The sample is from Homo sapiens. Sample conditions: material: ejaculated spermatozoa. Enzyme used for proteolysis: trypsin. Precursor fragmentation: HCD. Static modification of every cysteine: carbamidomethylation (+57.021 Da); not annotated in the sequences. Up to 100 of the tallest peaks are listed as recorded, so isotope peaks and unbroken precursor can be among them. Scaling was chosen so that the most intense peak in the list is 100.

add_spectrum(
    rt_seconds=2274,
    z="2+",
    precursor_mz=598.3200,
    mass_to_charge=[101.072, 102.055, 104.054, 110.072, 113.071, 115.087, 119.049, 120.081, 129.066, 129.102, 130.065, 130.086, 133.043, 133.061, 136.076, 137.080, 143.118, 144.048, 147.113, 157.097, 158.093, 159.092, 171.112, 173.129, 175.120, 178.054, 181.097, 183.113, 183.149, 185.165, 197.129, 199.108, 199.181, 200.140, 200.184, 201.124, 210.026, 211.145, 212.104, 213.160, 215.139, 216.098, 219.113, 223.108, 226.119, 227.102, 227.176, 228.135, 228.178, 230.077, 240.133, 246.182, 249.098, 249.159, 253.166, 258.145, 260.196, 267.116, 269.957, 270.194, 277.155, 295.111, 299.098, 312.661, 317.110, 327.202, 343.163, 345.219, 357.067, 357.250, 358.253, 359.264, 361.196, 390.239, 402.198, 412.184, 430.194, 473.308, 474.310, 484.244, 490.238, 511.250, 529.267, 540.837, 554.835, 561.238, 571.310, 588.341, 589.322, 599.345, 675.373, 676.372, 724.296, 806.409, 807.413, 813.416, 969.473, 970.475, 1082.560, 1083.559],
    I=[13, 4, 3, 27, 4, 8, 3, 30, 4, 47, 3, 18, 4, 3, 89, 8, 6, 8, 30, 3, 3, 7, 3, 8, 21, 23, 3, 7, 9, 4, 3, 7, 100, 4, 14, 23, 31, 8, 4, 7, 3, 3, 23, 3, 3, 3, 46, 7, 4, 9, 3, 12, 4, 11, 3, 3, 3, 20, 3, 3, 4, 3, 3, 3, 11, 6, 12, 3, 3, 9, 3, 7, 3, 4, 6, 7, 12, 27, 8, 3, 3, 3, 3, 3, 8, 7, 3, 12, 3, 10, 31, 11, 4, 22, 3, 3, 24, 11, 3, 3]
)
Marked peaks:
199.18 → a2
136.08 → imm. Y
129.10 → y1-H2O
227.18 → b2
675.37 → y6
147.11 → y1
473.31 → y4
969.47 → y8
806.41 → y7
267.12 → internal YM-CO
130.09 → y1-NH3
200.18 → a2+i
430.19 → internal SN[Deamidated]NL
246.18 → y2
588.34 → y5
343.16 → internal N[Deamidated]NL
970.48 → y8+i
249.16 → internal LY-CO
317.11 → internal SN[Deamidated]N
676.37 → y6+i
230.08 → internal N[Deamidated]N
474.31 → y4+i
137.08 → imm. Y+i
228.14 → internal NL
359.26 → y3
213.16 → internal LV
327.20 → internal NLV
185.17 → internal LV-CO
277.16 → internal LY
200.14 → internal NL-CO
390.24 → b3
228.18 → b2+i
299.10 → internal SN[Deamidated]N-H2O
1082.56 → y9
807.41 → y7+i
104.05 → imm. M
1083.56 → y9+i
571.31 → y5-NH3
589.32 → p-H2O^2
295.11 → internal YM
Proposed peptide: ILYMSN[Deamidated]NLVK
Confidence in the match: 0.80
Next best: ILYMSNN[Deamidated]LVK [0.10]
Positional isomers that this scan does not fully resolve.
Source protein: Dynein axonemal light chain 1 (DNAL1, Q4LDG9) | Position in protein: 119-128 | Protein's organism: Homo sapiens